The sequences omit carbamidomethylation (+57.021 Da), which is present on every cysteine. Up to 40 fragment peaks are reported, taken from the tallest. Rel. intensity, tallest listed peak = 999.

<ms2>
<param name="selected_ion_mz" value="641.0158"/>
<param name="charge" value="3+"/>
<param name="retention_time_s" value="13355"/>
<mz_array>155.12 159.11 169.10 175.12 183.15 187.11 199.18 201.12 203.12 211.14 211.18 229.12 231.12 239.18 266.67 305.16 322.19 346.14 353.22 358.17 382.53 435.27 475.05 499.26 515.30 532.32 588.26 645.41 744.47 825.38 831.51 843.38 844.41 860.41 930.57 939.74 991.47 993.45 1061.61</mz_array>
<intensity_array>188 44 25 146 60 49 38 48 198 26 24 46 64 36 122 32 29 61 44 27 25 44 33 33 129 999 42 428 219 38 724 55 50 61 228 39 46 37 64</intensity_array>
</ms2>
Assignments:
y1: 175.12
y2: 322.19
y3: 435.27
y4: 532.32
y4 2+: 266.67
y5: 645.41
y6: 744.47
y7: 831.51
y8: 930.57
y9: 1061.61
b2: 231.12
b3: 346.14
b7: 860.41
y2-NH3: 305.16
y4-NH3: 515.30
b7-NH3: 843.38
a2: 203.12
int. VS-CO: 159.11
int. VS-H2O: 169.10
int. LP-CO: 183.15
int. VS: 187.11
int. DL-CO: 201.12
int. LP: 211.14
int. DL: 229.12
Proposed sequence: VMDLETK(carb)MVSVLPIFR (confidence 60%); else (carb)-VMDLETKMVSVLPIFR (confidence 35%)
Species: Homo sapiens; Observed mass: 1920.026 Da

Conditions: The sample comes from Homo sapiens. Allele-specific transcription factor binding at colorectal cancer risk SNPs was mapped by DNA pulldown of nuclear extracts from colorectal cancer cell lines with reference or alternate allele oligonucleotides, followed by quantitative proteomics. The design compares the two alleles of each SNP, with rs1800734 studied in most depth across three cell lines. Conditions of this sample: strain: LoVo. Protein cleavage by trypsin. Fragmentation was carried out by HCD.